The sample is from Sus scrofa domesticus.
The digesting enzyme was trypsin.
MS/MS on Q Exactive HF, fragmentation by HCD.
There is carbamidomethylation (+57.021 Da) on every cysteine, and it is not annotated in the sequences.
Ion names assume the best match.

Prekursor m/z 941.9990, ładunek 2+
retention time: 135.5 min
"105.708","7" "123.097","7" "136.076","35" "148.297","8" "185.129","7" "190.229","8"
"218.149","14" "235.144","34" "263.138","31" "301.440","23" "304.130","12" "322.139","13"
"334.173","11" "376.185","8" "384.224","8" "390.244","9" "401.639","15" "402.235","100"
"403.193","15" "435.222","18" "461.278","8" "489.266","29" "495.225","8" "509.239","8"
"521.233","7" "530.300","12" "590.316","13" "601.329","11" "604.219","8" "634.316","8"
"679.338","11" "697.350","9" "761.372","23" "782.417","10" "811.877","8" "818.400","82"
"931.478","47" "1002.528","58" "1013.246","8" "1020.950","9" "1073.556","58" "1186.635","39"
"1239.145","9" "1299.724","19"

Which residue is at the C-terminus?
Lysine (K)

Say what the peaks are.
136.076 -> imm. Y, 185.129 -> int. LA, 218.149 -> y2, 235.144 -> a2, 263.138 -> b2, 304.130 -> int. ASY-H2O, 322.139 -> int. ASY, 334.173 -> b3, 384.224 -> y4-H2O, 402.235 -> y4, 403.193 -> b4-H2O, 435.222 -> int. ASYL, 489.266 -> y5, 590.316 -> y6, 679.338 -> b6-H2O, 697.350 -> b6, 761.372 -> y8, 818.400 -> y9, 931.478 -> y10, 1002.528 -> y11, 1073.556 -> y12, 1186.635 -> y13, 1299.724 -> y14

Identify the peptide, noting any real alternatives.
* YVASYLLAALGGNTSPSAK (prob. 0.99)

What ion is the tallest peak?
The peak at m/z 402.235 is the ion y4, which here means the last 4 residues (PSAK), charge 1+.